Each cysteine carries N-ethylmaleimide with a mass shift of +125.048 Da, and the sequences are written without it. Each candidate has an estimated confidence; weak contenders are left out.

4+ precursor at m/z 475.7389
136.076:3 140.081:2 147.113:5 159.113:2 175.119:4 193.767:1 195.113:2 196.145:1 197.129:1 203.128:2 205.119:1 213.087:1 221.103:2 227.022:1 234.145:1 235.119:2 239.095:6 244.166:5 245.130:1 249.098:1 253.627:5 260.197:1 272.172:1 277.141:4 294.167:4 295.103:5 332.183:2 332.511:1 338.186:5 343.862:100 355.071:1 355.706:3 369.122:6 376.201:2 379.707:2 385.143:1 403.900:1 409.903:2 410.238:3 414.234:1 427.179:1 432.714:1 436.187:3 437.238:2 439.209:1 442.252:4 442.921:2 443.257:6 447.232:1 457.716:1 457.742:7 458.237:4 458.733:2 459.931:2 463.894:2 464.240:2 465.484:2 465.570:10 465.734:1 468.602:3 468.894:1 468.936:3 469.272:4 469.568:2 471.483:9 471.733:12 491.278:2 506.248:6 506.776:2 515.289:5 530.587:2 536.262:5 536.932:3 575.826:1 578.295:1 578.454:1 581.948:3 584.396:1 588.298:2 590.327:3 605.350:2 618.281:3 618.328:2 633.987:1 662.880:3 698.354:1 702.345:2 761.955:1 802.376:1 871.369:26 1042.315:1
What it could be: {"HRPDYSDYRGPGARPR": "good"}
Modified residues: none
Formula: C81H122N30O24
Precursor mass error: +0.9 ppm
Species: Drosophila melanogaster
Order taken from the database: P3-D4, Y5-D7, Y8-R9, G10-R14
Peak annotations:
- y9+++, 343.862
- b7, 871.369
- p-NH3++++ iso1, 471.733
- y12+++, 465.570
- p-NH3++++, 471.483
- b4, 506.248
- b4++, 253.627
- y14+++, 536.262
- y9++, 515.289
- y1, 175.119
- b2-NH3, 277.141
- b2, 294.167
- imm Y, 136.076
- y7++, 355.706
- b7++, 436.187
- y15+++, 588.298
- y9-NH3++, 506.776
- int(PD), 213.087
- p+++, 633.987
- b7-H2O++, 427.179
- y2, 272.172

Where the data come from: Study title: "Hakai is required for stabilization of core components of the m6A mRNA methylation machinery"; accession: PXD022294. Sample from Drosophila melanogaster. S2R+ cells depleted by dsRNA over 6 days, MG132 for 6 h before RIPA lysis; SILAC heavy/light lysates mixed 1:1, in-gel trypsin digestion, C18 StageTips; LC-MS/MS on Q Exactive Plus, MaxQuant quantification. The sample: strain: S2R+; material: cells; genotype: control knockdown (lacZ dsRNA). Proteins were proteolysed with trypsin. For these measurements the instrument was Q Exactive Plus and fragmentation was done by HCD.